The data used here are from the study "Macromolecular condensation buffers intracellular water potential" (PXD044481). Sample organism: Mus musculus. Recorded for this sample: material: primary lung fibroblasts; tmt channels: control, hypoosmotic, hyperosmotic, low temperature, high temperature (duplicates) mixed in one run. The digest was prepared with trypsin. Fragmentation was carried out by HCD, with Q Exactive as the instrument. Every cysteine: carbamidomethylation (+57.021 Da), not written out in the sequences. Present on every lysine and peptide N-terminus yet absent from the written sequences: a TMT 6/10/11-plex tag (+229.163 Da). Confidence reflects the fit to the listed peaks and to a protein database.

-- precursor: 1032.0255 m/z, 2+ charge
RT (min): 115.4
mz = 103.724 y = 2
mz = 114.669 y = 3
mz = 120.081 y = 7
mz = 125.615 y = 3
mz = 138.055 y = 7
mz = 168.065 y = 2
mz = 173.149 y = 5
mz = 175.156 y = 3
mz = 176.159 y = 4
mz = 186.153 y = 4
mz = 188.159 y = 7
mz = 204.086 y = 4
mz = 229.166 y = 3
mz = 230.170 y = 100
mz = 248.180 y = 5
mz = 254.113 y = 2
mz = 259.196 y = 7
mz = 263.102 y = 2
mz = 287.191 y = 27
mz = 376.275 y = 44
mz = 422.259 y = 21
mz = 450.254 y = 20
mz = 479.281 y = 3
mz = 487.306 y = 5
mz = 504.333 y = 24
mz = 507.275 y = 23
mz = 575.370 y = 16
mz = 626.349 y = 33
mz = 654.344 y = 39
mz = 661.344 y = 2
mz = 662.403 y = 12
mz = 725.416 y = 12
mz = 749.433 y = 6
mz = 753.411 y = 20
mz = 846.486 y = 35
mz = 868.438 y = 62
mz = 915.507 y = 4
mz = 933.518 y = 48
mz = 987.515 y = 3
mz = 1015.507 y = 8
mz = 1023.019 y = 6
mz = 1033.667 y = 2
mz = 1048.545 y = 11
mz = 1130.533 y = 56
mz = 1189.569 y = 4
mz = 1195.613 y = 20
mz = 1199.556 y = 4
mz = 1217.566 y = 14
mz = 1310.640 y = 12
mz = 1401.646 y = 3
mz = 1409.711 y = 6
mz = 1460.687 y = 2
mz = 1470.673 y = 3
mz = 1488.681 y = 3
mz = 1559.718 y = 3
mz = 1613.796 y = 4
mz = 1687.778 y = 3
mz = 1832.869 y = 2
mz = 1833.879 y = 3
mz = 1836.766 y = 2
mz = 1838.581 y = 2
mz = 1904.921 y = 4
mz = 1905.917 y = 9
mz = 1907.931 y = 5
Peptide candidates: {"GYGFVDFDSPSSAQK": 0.99}
Chemical formula: C88[13C]8H141N19[15N]2O29
Theoretical neutral mass: 2062.0413 Da
Mass error: -2.4 ppm
Backbone bonds with an ion: 14 of 14
Species: Mus musculus
Residues the ladder does not order: none
Assigned peaks: 120.081 imm. F, 230.170 intact tag, 259.196 a1, 263.102 int. DF, 287.191 b1, 376.275 y1, 422.259 a2, 450.254 b2, 479.281 a3, 487.306 y2-NH3, 504.333 y2, 507.275 b3, 575.370 y3, 626.349 a4, 654.344 b4, 662.403 y4, 725.416 a5, 749.433 y5, 753.411 b5, 846.486 y6, 868.438 b6, 915.507 y7-H2O, 933.518 y7, 987.515 a7, 1015.507 b7, 1023.019 precursor-H2O++, 1048.545 y8, 1130.533 b8, 1189.569 a9, 1195.613 y9, 1199.556 b9-H2O, 1217.566 b9, 1310.640 y10, 1401.646 b11, 1409.711 y11, 1460.687 a12, 1470.673 b12-H2O, 1488.681 b12, 1559.718 b13, 1613.796 y13, 1687.778 b14